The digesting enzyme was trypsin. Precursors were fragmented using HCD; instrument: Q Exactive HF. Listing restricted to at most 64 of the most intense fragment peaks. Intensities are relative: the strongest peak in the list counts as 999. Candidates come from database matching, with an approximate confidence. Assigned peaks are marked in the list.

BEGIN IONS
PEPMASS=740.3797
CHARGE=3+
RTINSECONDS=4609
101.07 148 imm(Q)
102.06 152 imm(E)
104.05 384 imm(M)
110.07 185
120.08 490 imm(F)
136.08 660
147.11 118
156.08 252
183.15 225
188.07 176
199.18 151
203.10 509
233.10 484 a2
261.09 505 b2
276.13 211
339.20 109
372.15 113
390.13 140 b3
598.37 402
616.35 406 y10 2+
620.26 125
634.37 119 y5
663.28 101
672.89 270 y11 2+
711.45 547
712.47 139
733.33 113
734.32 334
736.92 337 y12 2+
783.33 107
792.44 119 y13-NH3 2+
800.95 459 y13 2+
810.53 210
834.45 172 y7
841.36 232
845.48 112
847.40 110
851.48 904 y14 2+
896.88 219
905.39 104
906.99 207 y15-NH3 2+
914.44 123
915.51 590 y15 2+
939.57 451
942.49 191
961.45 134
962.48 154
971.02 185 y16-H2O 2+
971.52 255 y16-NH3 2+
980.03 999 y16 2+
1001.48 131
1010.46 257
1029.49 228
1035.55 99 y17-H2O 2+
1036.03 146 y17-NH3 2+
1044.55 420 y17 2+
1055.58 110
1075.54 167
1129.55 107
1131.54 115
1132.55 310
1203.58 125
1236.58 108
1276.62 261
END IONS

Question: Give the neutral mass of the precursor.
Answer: 2218.117 Da, where the mass equals 3 times (m/z − 1.00728).

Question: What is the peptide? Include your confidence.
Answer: MEEQTQQIRLQAEIFQAR
Confidence in the match: firm
Probable co-eluting peptide: LLEERVSDLTTNLAEEEEK/3 at m/z 740.04, with 147.11 = y1 | 663.28 = y5 | 734.32 = y6 | 847.40 = y7 | 942.49 = b8 | 961.45 = y8 | 1055.58 = b9 | 1276.62 = y11